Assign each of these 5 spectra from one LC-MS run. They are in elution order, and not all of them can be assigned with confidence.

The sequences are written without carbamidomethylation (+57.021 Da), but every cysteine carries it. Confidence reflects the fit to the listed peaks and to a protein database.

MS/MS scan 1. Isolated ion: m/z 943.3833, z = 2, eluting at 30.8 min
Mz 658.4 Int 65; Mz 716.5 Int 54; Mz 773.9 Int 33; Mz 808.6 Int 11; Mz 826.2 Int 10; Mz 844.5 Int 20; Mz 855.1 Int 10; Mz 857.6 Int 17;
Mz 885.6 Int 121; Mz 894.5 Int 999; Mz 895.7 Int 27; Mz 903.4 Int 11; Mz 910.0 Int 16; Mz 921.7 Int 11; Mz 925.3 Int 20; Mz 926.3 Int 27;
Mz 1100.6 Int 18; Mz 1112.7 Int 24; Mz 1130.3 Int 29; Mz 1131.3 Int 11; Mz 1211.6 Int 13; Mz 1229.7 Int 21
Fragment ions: 658.4 = y_5; 1229.7 = y_9; 716.5 = y_11²⁺; 773.9 = y_12²⁺; 1130.3 = b_10-H3PO4; 894.5 = parent-H3PO4²⁺; 1131.3 = b_10-H3PO4 M+1
Candidates, best first:
1) TAS[+79.9663]DSDEQQWPEEKR - 85%
2) T[+79.9663]ASDSDEQQWPEEKR - 10%
These differ only in where the modification sits.
Neutral mass: 1884.752 Da

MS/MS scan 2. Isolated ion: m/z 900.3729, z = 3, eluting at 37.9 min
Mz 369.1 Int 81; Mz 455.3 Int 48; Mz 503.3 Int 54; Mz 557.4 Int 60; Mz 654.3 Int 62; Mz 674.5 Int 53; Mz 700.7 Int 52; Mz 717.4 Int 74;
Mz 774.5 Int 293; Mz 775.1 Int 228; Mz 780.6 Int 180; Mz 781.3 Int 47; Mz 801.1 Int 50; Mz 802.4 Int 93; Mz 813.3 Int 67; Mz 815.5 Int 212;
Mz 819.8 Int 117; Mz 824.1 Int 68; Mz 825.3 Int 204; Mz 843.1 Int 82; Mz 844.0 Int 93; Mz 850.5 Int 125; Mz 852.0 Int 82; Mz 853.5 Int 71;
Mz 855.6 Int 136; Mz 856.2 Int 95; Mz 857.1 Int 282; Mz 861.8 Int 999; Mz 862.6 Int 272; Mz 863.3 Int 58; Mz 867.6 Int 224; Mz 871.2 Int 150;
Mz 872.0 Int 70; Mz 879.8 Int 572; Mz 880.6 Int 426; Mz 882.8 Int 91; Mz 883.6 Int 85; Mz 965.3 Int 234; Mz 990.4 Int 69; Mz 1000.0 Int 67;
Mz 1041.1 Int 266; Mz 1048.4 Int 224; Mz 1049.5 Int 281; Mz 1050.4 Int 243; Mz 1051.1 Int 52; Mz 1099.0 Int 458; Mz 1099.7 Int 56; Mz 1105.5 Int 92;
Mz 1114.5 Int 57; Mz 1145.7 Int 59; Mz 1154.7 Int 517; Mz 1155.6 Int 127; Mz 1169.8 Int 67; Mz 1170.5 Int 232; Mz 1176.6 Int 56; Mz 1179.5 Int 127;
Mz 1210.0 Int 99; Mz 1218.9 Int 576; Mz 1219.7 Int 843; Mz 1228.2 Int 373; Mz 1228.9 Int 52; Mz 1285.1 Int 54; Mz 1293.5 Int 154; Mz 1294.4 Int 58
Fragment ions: 369.1 = y_3; 855.6 = y_8; 557.4 = y_10²⁺; 815.5 = y_14²⁺; 879.8 = y_15²⁺; 965.3 = y_17²⁺; 1048.4 = y_18²⁺; 1099.0 = y_19²⁺; 1228.2 = y_21²⁺; 1293.5 = y_22²⁺; 503.3 = b_4; 1114.5 = y_20-H3PO4²⁺
Candidates, best first:
1) IMEETS[+79.9663]GIEEEEEEENTTAVHGR - 90%
2) IMEET[+79.9663]SGIEEEEEEENTTAVHGR - 5%
These differ only in where the modification sits.
Neutral mass: 2698.097 Da

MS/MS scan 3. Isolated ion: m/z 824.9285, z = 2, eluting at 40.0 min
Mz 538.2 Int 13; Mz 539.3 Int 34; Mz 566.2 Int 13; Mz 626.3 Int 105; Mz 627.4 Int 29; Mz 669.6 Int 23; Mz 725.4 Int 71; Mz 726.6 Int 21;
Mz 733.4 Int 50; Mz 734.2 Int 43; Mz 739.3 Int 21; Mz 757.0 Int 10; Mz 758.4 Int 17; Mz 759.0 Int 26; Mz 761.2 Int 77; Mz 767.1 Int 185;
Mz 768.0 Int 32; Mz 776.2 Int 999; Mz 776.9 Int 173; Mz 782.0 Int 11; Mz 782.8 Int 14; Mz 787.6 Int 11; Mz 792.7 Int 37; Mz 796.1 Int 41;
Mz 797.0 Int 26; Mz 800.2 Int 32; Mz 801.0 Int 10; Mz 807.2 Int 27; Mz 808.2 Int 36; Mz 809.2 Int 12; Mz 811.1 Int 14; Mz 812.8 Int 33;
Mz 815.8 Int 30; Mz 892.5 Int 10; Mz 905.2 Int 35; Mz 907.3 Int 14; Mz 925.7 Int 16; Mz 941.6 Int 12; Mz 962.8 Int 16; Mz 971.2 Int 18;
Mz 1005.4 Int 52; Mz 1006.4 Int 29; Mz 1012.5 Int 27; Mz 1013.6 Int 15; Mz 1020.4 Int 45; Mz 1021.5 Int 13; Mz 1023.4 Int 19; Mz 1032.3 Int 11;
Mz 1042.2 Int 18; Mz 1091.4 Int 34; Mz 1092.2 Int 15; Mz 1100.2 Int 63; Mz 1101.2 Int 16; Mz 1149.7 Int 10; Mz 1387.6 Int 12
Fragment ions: 626.3 = y_6; 1012.5 = y_10; 539.3 = b_5-H3PO4; 725.4 = b_7-H3PO4; 1005.4 = b_9-H2O; 776.2 = parent-H3PO4²⁺; 815.8 = parent-H2O²⁺; 627.4 = y_6 M+1; 726.6 = b_7-H3PO4 M+1; 1013.6 = y_10 M+1
Candidates, best first:
1) LLRSS[+79.9663]ADSLPGPISR - 45%
2) LLRS[+79.9663]SADSLPGPISR - 40%
These differ only in where the modification sits.
Neutral mass: 1647.842 Da

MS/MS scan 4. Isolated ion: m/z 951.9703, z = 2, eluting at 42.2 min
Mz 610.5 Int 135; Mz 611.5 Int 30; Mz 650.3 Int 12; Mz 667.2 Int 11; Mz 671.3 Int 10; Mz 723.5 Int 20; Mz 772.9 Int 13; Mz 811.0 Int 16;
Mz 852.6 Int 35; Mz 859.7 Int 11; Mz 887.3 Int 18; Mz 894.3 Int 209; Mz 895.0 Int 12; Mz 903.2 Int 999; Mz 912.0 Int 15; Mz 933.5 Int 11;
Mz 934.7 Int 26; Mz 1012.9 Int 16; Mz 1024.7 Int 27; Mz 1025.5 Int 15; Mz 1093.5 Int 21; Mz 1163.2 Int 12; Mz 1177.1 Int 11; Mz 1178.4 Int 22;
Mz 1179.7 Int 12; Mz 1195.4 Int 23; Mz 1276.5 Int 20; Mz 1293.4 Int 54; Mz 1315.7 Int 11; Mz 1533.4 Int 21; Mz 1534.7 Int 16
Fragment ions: 610.5 = y_5; 723.5 = y_6; 852.6 = y_7; 1024.7 = y_9; 1093.5 = y_10-H3PO4; 903.2 = parent-H3PO4²⁺; 611.5 = y_5 M+1
Candidates, best first:
1) AINGPTSAS[+79.9663]GDEIPKLPR - 60%
2) AINGPTS[+79.9663]ASGDEIPKLPR - 20%
3) AINGPT[+79.9663]SASGDEIPKLPR - 10%
These differ only in where the modification sits.
Neutral mass: 1901.926 Da

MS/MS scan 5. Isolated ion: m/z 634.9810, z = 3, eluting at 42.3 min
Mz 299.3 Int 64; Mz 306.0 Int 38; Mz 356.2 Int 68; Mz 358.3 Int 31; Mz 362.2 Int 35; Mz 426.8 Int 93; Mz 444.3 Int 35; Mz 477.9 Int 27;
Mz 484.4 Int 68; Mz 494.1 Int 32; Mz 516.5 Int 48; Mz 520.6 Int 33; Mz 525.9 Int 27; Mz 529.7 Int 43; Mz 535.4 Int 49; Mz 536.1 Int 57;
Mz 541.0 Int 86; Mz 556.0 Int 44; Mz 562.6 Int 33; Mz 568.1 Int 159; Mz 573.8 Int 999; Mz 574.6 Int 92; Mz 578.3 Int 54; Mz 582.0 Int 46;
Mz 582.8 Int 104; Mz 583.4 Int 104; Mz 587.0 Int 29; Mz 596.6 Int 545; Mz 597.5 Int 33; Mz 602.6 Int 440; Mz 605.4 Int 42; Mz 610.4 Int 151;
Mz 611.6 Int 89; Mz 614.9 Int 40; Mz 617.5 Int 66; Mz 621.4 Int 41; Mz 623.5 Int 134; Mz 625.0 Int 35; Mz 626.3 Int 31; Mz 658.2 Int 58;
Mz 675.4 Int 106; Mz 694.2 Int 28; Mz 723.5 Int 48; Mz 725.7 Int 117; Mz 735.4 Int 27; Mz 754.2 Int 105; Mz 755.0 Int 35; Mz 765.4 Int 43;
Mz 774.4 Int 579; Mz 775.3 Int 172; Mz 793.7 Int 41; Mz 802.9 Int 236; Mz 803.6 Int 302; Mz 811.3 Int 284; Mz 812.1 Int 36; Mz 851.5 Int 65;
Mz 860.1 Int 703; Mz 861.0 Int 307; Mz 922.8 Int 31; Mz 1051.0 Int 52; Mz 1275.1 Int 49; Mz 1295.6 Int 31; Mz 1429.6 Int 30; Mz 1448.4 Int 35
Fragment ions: 610.4 = y_5; 723.5 = y_6; 426.8 = y_7²⁺; 596.6 = y_10²⁺; 675.4 = y_12²⁺; 774.4 = y_14²⁺; 802.9 = y_15²⁺; 860.1 = y_16²⁺; 573.8 = y_16³⁺; 299.3 = b_3; 356.2 = b_4; 582.8 = y_11-H3PO4²⁺; 754.2 = y_15-H3PO4²⁺; 811.3 = y_16-H3PO4²⁺; 725.7 = y_13²⁺ or y_14-H3PO4²⁺; 602.6 = parent-H3PO4³⁺
Candidates, best first:
1) AINGPTSAS[+79.9663]GDEIPKLPR - 70%
2) AINGPTS[+79.9663]ASGDEIPKLPR - 25%
These differ only in where the modification sits.
Neutral mass: 1901.921 Da

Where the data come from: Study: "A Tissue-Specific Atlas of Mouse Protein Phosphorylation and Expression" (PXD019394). Sample from Mus musculus. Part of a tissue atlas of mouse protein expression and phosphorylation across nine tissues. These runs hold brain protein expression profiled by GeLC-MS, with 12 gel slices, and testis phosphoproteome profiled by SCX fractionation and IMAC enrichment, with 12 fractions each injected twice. Experimental condition: run type: fraction series; material: testis; extract: phosphopeptides, SCX-IMAC enrichment; fraction: 8. Proteolytic enzyme: trypsin. MS instrument: LTQ Orbitrap | fragmentation: CID. Fragment tolerance: 0.5 m/z.